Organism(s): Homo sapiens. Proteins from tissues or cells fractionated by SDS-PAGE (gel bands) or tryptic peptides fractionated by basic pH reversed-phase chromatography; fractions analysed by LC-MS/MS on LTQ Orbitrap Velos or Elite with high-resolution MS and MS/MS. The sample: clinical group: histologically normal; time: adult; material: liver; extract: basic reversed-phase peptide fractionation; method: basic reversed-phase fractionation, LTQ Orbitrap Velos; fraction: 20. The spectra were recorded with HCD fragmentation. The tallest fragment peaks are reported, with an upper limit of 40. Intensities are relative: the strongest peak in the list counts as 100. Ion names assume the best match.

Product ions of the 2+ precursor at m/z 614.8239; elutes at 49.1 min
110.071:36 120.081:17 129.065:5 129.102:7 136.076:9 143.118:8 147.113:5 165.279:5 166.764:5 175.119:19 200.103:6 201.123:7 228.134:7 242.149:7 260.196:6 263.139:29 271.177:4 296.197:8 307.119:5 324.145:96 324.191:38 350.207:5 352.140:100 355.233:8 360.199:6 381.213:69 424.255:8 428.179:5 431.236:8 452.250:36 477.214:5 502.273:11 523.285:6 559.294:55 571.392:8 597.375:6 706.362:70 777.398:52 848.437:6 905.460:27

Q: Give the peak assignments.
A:
mz,ion
175.119,y1
360.199,y3
431.236,y4
502.273,y5
559.294,y6
706.362,y7
777.398,y8
848.437,y9
905.460,y10
324.191,b3
381.213,b4
452.250,b5
523.285,b6
296.197,a3
424.255,a5
129.065,internal GA
200.103,internal GAA
228.134,internal VGA
120.081,imm F

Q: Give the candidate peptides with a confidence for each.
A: [-17.0265]-QLVGAAFGAAGQR (prob. 99%)